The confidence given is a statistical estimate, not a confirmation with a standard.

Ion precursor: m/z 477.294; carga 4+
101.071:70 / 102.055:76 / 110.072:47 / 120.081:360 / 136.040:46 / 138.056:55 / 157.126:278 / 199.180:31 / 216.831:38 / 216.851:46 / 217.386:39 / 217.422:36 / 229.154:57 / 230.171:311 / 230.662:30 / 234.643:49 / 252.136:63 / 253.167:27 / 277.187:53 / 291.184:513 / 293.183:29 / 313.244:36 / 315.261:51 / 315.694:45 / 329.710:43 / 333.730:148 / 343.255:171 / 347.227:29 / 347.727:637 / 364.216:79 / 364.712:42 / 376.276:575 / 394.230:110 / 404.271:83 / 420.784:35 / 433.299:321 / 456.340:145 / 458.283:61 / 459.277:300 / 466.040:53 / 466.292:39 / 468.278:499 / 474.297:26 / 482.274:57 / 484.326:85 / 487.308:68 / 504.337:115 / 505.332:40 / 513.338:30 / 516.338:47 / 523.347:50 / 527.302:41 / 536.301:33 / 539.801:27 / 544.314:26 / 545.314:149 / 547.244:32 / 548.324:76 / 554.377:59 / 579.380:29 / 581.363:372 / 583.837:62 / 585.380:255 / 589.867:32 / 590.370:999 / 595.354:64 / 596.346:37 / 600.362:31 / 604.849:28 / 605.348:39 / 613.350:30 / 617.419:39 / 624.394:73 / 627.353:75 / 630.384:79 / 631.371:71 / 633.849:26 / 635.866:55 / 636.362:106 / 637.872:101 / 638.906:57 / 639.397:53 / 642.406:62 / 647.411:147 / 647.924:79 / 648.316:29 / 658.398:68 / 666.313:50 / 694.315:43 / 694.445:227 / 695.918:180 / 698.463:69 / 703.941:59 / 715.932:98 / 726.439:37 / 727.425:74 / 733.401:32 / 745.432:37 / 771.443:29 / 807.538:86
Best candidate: (+229.16)-ILELLRPDPNT(-18.01)GK(+229.16) (highly likely)
Modifications: a TMT 6/10/11-plex tag on the N-terminus, dehydration on T11 and a TMT 6/10/11-plex tag on K13
Matched intensity: 39%
Cleavages seen: 10 of 12
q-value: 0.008
Protein match: Splicing factor 3B subunit 3 (Sf3b3, E9PT66)
Protein positions: 37-49
Observed mass: 1905.147 Da
Annotation: immonium E = 102.055, cleaved tag = 230.171, a1 = 315.261, y4(2+) = 315.694, b1 = 343.255, y5(2+) = 364.216, y1 = 376.276, y2 = 433.299, b2 = 456.340, internal-LRPD = 482.274, b6(2+) = 484.326, y3 = 516.338, y8-17(2+) = 539.801, b8-18(2+) = 581.363, b3 = 585.380, b8(2+) = 590.370, y9-17(2+) = 596.346, y9(2+) = 604.849, y9(2+)+i = 605.348, y4-17 = 613.350, y4 = 630.384, b9(2+) = 638.906, b10(2+) = 695.918, b4 = 698.463, y5 = 727.425

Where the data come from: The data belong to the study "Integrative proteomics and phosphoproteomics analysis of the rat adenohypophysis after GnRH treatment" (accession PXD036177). Sample origin: Rattus norvegicus. Enzyme: trypsin. Instrument: Q Exactive HF, HCD.